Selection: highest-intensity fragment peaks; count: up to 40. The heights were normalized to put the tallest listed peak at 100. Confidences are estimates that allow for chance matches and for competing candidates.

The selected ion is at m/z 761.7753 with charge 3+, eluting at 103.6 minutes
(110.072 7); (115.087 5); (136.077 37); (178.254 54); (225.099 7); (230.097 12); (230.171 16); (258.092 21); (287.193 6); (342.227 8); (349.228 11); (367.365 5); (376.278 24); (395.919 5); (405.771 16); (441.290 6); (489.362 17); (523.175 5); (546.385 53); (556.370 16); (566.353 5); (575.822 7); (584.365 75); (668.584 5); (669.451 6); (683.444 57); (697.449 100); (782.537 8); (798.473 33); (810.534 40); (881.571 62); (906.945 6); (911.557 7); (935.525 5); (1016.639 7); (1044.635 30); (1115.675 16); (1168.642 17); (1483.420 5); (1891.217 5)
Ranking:
* [TMT6plex]-GPSIIIAYAPC[Carbamidomethyl]IN[Deamidated]HGLK[TMT6plex] (firm)
Modifications: a TMT 6/10/11-plex tag on the N-terminus, carbamidomethylation on C11, deamidation on N13 and a TMT 6/10/11-plex tag on K17
Formula: C99[13C]8H173N23[15N]2O27S
Cleavages seen: 13 of 16
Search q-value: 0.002
Protein match: Pyruvate:ferredoxin oxidoreductase (Dhaf_0054, B8FY18)
Position in protein: 1065-1081
Organism: Desulfitobacterium hafniense
Marked peaks:
- b5, 697.449
- b4, 584.365
- b7, 881.571
- y4, 683.444
- y3, 546.385
- b6, 810.534
- imm(Y), 136.077
- y5, 798.473
- b8, 1044.635
- y1, 376.278
- int(PC[Carbamidomethyl]), 258.092
- y8, 1168.642
- y2, 489.362
- cleaved tag, 230.171
- b9, 1115.675
- a4, 556.370
- int(PC[Carbamidomethyl]-CO), 230.097
- a6, 782.537
- y4++, 342.227
- a8, 1016.639
- y6, 911.557
- imm(H), 110.072
- b1, 287.193
- a5, 669.451
- b4-H2O, 566.353

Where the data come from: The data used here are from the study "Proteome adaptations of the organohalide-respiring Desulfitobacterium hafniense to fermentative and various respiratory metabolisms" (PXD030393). Origin (species): Desulfitobacterium hafniense DCB-2. The sample: strain: DCB-2; material: cells; extract: OFF-Gel peptide fraction; fraction: 09. The digestion used trypsin. How were the spectra acquired? On Orbitrap Fusion Lumos, using HCD.